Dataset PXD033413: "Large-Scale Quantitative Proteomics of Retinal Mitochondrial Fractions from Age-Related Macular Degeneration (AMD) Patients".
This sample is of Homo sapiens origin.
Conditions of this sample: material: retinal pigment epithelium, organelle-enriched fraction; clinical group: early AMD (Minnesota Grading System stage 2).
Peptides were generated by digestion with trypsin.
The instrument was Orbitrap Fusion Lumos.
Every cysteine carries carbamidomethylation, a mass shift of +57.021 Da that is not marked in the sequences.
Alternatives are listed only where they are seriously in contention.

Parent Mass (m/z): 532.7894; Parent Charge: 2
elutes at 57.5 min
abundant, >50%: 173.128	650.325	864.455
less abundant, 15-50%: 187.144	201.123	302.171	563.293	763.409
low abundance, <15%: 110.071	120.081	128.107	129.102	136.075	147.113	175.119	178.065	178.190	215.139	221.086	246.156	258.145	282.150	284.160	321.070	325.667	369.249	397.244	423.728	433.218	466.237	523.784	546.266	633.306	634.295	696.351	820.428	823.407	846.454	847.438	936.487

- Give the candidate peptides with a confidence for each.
  TVTISPFSGR [99%]

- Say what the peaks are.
  175.119: y1; 466.237: y4; 563.293: y5; 282.150: y5^2; 650.325: y6; 325.667: y6^2; 763.409: y7; 864.455: y8; 201.123: b2; 302.171: b3; 546.266: y5-NH3; 846.454: y8-H2O; 847.438: y8-NH3; 423.728: y8-H2O^2; 284.160: b3-H2O; 397.244: b4-H2O; 173.128: a2; 523.784: precursor-H2O^2; 187.144: int TI-CO; 215.139: int TI; 120.081: imm(F)

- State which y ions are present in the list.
  y1, y4, y5, y6, y7 and y8.

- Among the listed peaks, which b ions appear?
  b2 and b3.

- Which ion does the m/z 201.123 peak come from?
  m/z: 201.123 | Ion: b2 | Description: the first 2 residues (TV), charge 1+